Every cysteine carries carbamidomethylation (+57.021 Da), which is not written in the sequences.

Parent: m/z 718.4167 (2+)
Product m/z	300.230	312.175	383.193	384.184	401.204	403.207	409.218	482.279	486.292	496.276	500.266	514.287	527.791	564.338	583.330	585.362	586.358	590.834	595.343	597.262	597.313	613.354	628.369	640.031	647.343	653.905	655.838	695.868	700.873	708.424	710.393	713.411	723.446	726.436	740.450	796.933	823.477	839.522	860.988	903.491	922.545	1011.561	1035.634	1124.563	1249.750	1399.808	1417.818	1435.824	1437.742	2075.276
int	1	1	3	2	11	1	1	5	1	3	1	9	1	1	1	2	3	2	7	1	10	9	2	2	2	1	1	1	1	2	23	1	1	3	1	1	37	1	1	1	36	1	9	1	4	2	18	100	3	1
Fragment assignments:
312.175 y2
482.279 y4
597.313 y5
710.393 y6
823.477 y7
922.545 y8
1035.634 y9
1249.750 y10
653.905 y11^2
401.204 b3
514.287 b4
613.354 b5
726.436 b6
839.522 b7
1011.561 b9
383.193 b3-H2O
384.184 b3-NH3
496.276 b4-H2O
595.343 b5-H2O
708.424 b6-H2O
486.292 a4
585.362 a5
1435.824 precursor
Interpretation: EGK[hydroxyisobutyryl]LVLLDGIHR - highly likely
Modifications: hydroxyisobutyrylation on K3 | Formula: C64H110N18O19 | Calculated monoisotopic mass: 1434.8195 Da | Intensity explained: 84% | Protein: von Willebrand factor A domain-containing protein 8 (Vwa8, Q8CC88) | Position in protein: 506-517 | Taxon: Mus musculus | Order taken from the database: H11-R12

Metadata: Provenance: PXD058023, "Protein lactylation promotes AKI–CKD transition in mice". The sample under study is from Mus musculus. Sample details: material: kidney. Protease for the digest: trypsin. Tandem mass spectra were obtained on timsTOF Pro. Fragment peaks have been charge-reduced to 1+ wherever their charge could be determined.